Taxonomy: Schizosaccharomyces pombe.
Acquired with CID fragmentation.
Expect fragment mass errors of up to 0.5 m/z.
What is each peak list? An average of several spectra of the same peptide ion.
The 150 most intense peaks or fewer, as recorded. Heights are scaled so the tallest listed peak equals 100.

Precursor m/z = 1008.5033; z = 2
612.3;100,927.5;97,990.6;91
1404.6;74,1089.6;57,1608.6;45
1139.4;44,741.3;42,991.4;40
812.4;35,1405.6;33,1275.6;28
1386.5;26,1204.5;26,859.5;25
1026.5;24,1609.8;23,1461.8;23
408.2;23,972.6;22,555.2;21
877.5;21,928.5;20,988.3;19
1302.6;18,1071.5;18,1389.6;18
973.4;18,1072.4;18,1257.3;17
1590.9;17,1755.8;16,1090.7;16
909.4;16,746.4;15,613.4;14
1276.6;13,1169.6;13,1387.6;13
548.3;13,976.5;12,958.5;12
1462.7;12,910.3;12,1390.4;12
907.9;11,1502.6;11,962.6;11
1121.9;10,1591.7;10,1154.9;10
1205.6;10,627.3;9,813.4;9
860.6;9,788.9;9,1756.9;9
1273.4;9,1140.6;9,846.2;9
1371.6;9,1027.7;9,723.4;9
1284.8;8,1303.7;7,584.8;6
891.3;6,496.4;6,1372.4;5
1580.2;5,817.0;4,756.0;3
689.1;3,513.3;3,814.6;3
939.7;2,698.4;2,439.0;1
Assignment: SAIEILSYLVDAEGFM[Oxidation]NK
How sure: 0.99
Modifications: oxidation on M16
Explained intensity: 78%
Protein match: Nucleoporin nup186 (nup186, P78847)
Species: Schizosaccharomyces pombe
Order not shown by the fragments: S1-I5, N17-K18
What each peak is: 408.2 [y3] | 555.2 [y4] | 612.3 [y5] | 741.3 [y6] | 812.4 [y7] | 927.5 [y8] | 1026.5 [y9] | 1139.4 [y10] | 1302.6 [y11] | 1389.6 [y12] | 1502.6 [y13] | 627.3 [b6] | 877.5 [b8] | 990.6 [b9] | 1089.6 [b10] | 1204.5 [b11] | 1275.6 [b12] | 1404.6 [b13] | 1461.8 [b14] | 1608.6 [b15] | 1755.8 [b16] | 723.4 [y6-H2O] | 909.4 [y8-H2O] | 1371.6 [y12-H2O] | 496.4 [b5-H2O] | 859.5 [b8-H2O] | 972.6 [b9-H2O] | 1071.5 [b10-H2O] | 1590.9 [b15-H2O] | 613.4 [y5+i] | 813.4 [y7+i] | 860.6 [b8-H2O+i] | 910.3 [y8-H2O+i] | 928.5 [y8+i] | 991.4 [b9+i] | 1027.7 [y9+i] | 1090.7 [b10+i] | 1140.6 [y10+i] | 1205.6 [b11+i] | 1276.6 [b12+i] | 1303.7 [y11+i] | 1372.4 [y12-H2O+i] | 1390.4 [y12+i] | 1405.6 [b13+i] | 1462.7 [b14+i] | 1756.9 [b16+i]